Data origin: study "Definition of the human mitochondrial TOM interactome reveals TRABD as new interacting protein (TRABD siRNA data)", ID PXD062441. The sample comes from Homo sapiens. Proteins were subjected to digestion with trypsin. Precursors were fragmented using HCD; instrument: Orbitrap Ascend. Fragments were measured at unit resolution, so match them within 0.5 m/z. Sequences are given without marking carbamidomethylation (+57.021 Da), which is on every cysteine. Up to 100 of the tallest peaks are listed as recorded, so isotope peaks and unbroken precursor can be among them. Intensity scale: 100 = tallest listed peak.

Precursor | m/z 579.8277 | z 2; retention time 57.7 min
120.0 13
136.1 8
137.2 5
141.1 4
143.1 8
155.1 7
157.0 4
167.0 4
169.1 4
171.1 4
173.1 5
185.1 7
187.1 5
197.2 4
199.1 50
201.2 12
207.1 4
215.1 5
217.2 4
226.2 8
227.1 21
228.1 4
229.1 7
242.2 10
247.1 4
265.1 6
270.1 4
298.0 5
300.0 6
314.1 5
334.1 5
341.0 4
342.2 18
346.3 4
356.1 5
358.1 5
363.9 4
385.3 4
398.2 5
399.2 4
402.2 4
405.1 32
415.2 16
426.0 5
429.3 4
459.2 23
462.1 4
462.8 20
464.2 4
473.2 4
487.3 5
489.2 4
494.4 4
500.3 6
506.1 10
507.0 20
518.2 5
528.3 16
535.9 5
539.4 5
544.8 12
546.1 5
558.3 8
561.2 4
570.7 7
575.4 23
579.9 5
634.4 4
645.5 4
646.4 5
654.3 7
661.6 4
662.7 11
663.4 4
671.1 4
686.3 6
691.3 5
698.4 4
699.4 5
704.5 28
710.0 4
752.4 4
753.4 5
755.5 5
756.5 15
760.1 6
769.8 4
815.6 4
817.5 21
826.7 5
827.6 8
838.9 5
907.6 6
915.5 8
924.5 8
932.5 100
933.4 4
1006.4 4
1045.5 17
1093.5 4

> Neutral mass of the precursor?
From (m/z − 1.00728) × 2 we get 1157.641 Da.

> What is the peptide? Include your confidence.
LLDIEGLYSK(+8)
Match probability: 99%
Next best: none

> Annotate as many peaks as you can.
y8 = 932.5, a2 = 199.1, y3 = 405.1, y6 = 704.5, y5 = 575.4, y7 = 817.5, b2 = 227.1, b3 = 342.2, y9 = 1045.5, y2 = 242.2, imm(Y) = 136.1, y5-NH3 = 558.3, y8-NH3 = 915.5, y1 = 155.1, y4-H2O = 500.3, y8 iso1 = 933.4

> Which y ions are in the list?
y1, y2, y3, y5, y6, y7, y8 and y9.

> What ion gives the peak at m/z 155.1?
Peak at m/z 155.1, assigned y1: the last residue (K), charge 1+.

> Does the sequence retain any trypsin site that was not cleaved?
No missed sites.

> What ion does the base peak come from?
What appears at m/z 932.5 is y8, namely the last 8 residues (DIEGLYSK), charge 1+.